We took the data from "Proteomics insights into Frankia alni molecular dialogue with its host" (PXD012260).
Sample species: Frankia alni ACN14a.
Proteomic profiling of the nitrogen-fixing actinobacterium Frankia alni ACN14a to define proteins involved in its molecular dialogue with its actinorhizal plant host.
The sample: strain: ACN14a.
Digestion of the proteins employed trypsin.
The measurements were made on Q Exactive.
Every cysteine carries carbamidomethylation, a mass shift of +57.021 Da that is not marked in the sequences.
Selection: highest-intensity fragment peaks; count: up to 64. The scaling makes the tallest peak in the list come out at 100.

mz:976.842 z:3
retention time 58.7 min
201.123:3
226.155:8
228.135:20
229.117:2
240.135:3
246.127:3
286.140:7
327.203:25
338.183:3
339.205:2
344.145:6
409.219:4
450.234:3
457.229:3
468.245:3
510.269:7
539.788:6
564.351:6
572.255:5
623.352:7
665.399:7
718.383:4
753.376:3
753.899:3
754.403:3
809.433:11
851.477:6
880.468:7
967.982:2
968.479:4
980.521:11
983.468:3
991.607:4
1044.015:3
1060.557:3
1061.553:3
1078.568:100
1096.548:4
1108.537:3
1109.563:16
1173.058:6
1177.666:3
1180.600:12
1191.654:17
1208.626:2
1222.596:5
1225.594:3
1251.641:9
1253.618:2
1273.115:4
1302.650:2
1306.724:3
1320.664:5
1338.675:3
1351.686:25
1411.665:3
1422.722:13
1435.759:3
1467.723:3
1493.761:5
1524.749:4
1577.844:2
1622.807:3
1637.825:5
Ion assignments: y2 +YR 338.183; y3 +A 409.219; y4 +T 510.269; y5 +L 623.352; y6 +W 809.433; y7 +A 880.468; y9 +PT 1078.568; y9++ 539.788; y10 +L 1191.654; y11 +C 1351.686; y12 +A 1422.722; y13 +A 1493.761; y14 +E 1622.807; b2 +NL 228.135; b3 +V 327.203; b11 1177.666; b12 +E 1306.724; b13 +E 1435.759; b13++ 718.383; b14++ +A 753.899; b15 +A 1577.844; b20++ 1060.557; y9-NH3 1061.553; b23-H2O++ 1251.641; internal PK 226.155; internal PAGL 339.205; internal PKPAGL 564.351; b14++ isotope 754.403
Likeliest peptide: NLVPKPAGLTWEEAACLPTAWLTAYR, confident, 99%
Modifications: only the fixed ones
Formula: C135H206N34O37S
Calculated monoisotopic mass: 2927.5004 Da
Explained intensity: 65%
Bonds covered: 15 of 25
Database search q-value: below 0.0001
Source protein: Zinc-containing alcohol dehydrogenase (FRAAL5983, Q0RD65)
Observed mass: 2927.504 Da
Order not fixed by the main ion series: N1-L2, P4-W11, P18-T19, Y25-R26
Likely also present: EGVVTVEESNTFGLELELTEGMRFDK (3+, m/z 977.14): b3 286.140; y6 753.376; y8 983.468; y9 1096.548; y10 1225.594; y11 1338.675; y12 1467.723; y14 1637.825